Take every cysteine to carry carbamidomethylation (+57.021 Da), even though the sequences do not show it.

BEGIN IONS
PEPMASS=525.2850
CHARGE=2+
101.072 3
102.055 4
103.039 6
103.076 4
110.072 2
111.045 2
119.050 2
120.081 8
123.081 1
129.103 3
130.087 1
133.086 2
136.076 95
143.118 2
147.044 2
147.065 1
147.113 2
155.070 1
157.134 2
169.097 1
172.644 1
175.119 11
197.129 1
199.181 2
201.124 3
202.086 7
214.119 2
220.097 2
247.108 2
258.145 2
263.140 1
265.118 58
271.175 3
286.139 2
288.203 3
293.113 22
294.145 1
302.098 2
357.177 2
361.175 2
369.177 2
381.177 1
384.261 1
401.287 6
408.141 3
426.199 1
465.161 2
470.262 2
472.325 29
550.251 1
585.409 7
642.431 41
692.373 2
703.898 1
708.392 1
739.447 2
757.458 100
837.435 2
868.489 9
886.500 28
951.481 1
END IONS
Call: YEDGIALLR
Conf.: 0.99
PTMs: none
Formula: C47H76N12O15
Mass error: +0.1 ppm
Protein match: Anaphase-promoting complex subunit 7 (ANAPC7, Q9UJX3)
Protein's organism: Homo sapiens
Order taken from the database: none
Annotated peaks: 175.119 y1 | 288.203 y2 | 401.287 y3 | 472.325 y4 | 585.409 y5 | 642.431 y6 | 757.458 y7 | 886.500 y8 | 293.113 b2 | 408.141 b3 | 465.161 b4 | 271.175 y2-NH3 | 384.261 y3-NH3 | 739.447 y7-H2O | 868.489 y8-H2O | 265.118 a2 | 286.139 int(DGI) | 302.098 int(EDG) | 357.177 int(DGIA) | 102.055 immonium E | 136.076 immonium Y

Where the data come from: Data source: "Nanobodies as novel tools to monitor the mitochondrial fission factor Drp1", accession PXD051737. This sample is of Homo sapiens origin. Recorded for this sample: strain: HEK293; material: cell lysate pull-down (bound fraction); extract: nanotrap immunoprecipitation. For digestion, trypsin was used. Measurements were performed with Q Exactive HF as the instrument. Note that fragments of known charge are reported as if singly charged.